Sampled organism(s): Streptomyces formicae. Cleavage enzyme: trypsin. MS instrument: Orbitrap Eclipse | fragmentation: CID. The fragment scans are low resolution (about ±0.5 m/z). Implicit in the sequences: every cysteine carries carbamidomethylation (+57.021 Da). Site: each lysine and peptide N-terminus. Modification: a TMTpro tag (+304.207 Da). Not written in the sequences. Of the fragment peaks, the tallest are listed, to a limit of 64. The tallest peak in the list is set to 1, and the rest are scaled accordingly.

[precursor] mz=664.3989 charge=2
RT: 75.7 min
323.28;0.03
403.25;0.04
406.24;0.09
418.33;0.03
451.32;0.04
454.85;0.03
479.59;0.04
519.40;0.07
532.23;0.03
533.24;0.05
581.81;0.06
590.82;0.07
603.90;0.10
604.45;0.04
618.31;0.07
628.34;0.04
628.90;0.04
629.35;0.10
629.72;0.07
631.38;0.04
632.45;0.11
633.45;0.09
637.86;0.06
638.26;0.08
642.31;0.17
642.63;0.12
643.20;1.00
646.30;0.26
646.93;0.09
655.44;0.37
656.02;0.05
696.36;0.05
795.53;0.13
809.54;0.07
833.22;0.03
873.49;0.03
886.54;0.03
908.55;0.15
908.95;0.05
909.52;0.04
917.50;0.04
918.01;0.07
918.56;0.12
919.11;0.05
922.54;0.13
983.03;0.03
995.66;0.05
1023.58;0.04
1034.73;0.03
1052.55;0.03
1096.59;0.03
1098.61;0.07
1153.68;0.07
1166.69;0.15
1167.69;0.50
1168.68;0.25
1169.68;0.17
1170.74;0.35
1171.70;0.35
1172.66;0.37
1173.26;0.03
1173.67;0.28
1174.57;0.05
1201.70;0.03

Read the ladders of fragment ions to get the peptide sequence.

The precursor ion (m/z 664.3989, charge 2+) has a neutral mass of 1326.783 Da.

With water plus a proton (19.018) as the starting point, the y ladder from the C-terminus reads:
y ion 533.24: +514.22 = an unread stretch
y ion 696.36: +163.12 = Y
y ion 809.54: +113.18 = L/I
y ion 922.54: +113.00 = L/I
Intact peptide (MH+) less the final y ion: 405.25 = T with the terminal +304.21

Beginning at a proton (1.007), read the b ions from the N-terminus:
b1 406.24: +405.23 = T with the terminal +304.21
b2 519.40: +113.16 = L/I
b3 632.45: +113.05 = L/I
b4 795.53: +163.08 = Y
b5 908.55: +113.02 = L/I
b6 995.66: +87.11 = S
b7 1052.55: +56.89 = G
b8 1153.68: +101.13 = T
Beyond the last b ion, up to the whole peptide (MH+, less water): 156.10 = R

The spectrum is assigned to TLLYLSGTR, calculated mass 1326.783 Da. The ladders do not distinguish L from I.

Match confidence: 99%
Labelled peaks: {"655.44": "precursor-H2O++", "908.55": "b5", "922.54": "y8", "795.53": "b4", "632.45": "b3", "406.24": "b1", "519.40": "b2", "809.54": "y7", "1153.68": "b8", "995.66": "b6", "696.36": "y6", "533.24": "y5", "604.45": "a3", "403.25": "y4-NH3", "1034.73": "b7-H2O", "1052.55": "b7"}